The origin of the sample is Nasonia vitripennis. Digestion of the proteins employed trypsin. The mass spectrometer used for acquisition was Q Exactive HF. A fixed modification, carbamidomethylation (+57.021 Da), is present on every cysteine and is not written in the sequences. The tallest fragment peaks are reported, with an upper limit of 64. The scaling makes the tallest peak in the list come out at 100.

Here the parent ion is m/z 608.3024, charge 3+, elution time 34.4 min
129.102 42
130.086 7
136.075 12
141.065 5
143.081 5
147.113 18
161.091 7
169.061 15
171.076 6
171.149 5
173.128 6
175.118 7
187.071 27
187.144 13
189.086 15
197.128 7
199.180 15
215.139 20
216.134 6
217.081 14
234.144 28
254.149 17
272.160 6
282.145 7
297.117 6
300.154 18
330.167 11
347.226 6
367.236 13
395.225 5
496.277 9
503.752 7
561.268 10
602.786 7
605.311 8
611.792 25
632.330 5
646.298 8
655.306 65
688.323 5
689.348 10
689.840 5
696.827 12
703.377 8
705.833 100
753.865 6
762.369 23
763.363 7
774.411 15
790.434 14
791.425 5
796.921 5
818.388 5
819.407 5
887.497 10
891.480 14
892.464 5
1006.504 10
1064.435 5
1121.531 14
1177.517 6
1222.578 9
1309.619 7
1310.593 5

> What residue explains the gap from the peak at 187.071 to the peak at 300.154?
The gap amounts to 113.083; the matching residue is leucine or isoleucine (L/I) at residue mass 113.084.

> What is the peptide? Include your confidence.
EGIITSTDDTGKEEISK
Estimated confidence: near certain

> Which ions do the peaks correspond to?
147.11 [y1] | 234.14 [y2] | 347.23 [y3] | 605.31 [y5] | 790.43 [y7] | 891.48 [y8] | 1006.50 [y9] | 503.75 [y9++] | 1121.53 [y10] | 561.27 [y10++] | 1222.58 [y11] | 611.79 [y11++] | 1309.62 [y12] | 655.31 [y12++] | 705.83 [y13++] | 762.37 [y14++] | 187.07 [b2] | 300.15 [b3] | 129.10 [y1-H2O] | 130.09 [y1-NH3] | 216.13 [y2-H2O] | 602.79 [y11-H2O++] | 646.30 [y12-H2O++] | 696.83 [y13-H2O++] | 753.87 [y14-NH3++] | 169.06 [b2-H2O] | 282.15 [b3-H2O] | 395.23 [b4-H2O] | 496.28 [b5-H2O] | 272.16 [a3] | 161.09 [int. TS-CO] | 171.08 [int. TS-H2O] | 187.14 [int. IT-CO] | 189.09 [int. TS] | 197.13 [int. IT-H2O] | 215.14 [int. IT] | 217.08 [int. TD] | 330.17 [int. EIS]

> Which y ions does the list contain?
y1, y2, y3, y5, y7, y8, y9, y10, y11, y12, y13 and y14.

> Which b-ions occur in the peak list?
b2 and b3.

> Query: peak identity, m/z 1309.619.
That peak, m/z 1309.619, is y12: the last 12 residues (STDDTGKEEISK), charge 1+.